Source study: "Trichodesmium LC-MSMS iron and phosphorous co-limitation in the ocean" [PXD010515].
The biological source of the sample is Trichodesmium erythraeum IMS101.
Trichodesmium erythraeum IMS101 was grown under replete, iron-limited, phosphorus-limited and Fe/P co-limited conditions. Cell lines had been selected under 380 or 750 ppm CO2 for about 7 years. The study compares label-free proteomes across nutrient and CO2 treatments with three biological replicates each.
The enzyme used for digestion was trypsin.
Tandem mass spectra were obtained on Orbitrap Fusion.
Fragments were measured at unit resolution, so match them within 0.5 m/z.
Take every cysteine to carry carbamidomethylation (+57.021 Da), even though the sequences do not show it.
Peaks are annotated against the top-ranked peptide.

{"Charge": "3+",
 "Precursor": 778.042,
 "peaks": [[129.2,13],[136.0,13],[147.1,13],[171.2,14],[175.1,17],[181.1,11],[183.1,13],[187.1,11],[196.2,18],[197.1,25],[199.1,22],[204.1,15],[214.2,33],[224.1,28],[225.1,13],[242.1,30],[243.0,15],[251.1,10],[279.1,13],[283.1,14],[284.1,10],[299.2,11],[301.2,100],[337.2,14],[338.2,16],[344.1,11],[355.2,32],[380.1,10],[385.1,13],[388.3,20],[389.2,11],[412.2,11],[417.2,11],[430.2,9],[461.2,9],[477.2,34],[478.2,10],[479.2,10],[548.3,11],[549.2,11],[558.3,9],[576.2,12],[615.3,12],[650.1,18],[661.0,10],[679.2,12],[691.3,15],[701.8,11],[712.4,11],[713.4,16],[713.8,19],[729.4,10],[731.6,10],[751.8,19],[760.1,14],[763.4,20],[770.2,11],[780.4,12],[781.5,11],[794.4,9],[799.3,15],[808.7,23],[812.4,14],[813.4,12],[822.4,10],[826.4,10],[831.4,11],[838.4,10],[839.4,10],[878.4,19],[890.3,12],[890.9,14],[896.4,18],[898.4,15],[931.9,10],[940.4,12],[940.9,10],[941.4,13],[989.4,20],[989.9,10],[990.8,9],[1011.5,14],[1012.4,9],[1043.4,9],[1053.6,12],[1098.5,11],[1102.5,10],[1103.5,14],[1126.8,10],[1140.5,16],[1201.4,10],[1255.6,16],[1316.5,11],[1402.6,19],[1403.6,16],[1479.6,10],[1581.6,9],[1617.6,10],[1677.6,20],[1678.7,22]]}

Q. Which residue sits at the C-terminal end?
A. K, that is, lysine.

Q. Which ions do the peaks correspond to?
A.
- y1, 147.1
- y2, 204.1
- y3, 301.2
- y4, 430.2
- y7, 896.4
- y8, 1011.5
- y9, 1140.5
- y10, 1255.6
- y11, 1402.6
- y11^2+, 701.8
- y12^2+, 751.8
- y14^2+, 890.9
- y15^2+, 941.4
- y16^2+, 989.4
- y18^2+, 1102.5
- b2, 242.1
- b3, 355.2
- b7, 831.4
- y2-NH3, 187.1
- y3-H2O, 283.1
- b2-H2O, 224.1
- b3-H2O, 337.2
- b3-NH3, 338.2
- a2, 214.2
- b14^2+ or y7-H2O, 878.4
- Y immonium, 136.0
- y8 M+1, 1012.4
- y11 M+1, 1403.6

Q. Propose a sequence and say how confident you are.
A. {"QLLPTYDVFDEDRYFEPGK": "firm"}

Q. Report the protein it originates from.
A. Glutamine-dependent NAD(+) synthetase (nadE, Q113T9), residues 117 to 135.

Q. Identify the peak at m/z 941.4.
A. mz=941.4; ion=y15^2+; description=the last 15 residues (TYDVFDEDRYFEPGK), charge 2+